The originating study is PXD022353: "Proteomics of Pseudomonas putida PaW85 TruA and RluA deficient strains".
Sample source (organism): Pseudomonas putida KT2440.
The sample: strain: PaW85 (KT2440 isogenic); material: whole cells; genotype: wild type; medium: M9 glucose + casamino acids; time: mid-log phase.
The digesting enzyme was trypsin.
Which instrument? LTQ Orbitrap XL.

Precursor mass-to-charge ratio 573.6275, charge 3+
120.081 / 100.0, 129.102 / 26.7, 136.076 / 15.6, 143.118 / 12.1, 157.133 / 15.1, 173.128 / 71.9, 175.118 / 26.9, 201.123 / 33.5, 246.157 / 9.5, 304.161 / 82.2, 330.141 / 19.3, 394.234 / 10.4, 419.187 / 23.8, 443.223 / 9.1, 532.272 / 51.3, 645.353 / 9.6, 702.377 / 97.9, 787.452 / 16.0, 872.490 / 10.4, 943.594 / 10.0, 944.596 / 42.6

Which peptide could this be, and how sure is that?
1. SNQLFQEGLGLLDER - 0.99

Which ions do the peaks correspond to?
120.081  immonium F
175.118  y1
304.161  y2
330.141  b3
419.187  y3
443.223  b4
532.272  y4
645.353  y5
702.377  y6
872.490  y8